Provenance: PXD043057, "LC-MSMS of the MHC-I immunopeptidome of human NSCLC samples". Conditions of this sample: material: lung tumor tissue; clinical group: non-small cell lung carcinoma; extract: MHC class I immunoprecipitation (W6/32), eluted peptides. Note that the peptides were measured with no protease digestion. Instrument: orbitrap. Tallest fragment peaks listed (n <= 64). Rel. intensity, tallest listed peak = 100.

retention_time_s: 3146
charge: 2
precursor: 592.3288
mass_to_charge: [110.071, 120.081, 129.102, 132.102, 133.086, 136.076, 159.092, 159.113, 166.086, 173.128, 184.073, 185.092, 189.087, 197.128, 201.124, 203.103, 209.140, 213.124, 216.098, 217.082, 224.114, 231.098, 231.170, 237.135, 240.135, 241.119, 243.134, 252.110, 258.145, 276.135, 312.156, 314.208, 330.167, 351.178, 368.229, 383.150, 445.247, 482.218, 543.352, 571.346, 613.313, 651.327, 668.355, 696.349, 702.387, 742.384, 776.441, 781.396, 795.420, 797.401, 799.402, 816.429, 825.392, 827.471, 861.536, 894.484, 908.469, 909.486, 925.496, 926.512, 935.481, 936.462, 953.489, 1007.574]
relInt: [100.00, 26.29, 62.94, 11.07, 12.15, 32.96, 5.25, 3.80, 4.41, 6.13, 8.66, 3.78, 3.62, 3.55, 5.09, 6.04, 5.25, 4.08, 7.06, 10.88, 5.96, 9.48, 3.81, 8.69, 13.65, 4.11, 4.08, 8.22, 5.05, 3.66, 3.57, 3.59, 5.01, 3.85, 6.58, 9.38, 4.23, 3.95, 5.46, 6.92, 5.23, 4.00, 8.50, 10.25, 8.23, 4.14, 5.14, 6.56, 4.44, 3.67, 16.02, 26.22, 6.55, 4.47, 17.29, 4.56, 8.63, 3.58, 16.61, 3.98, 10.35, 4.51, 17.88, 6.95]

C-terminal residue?
Leucine or isoleucine, written L/I.

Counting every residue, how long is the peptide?
Residues: 10.

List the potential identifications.
KESLIMNHVL
Conf.: 0.99
Other possibilities: none found

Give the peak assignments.
110.07  immonium H
132.10  y1
231.17  y2
240.14  b2-H2O
241.12  b2-NH3
258.15  b2
312.16  int. ESL-H2O
314.21  int. SLI
330.17  int. ESL
351.18  int. NHV
368.23  y3
383.15  int. MNH
445.25  int. SLIM
482.22  int. MNHV
543.35  a5
571.35  b5
613.31  y5
702.39  b6
799.40  b7-NH3
816.43  b7
909.49  y8-NH3
925.50  a8
926.51  y8
935.48  b8-H2O
936.46  b8-NH3
953.49  b8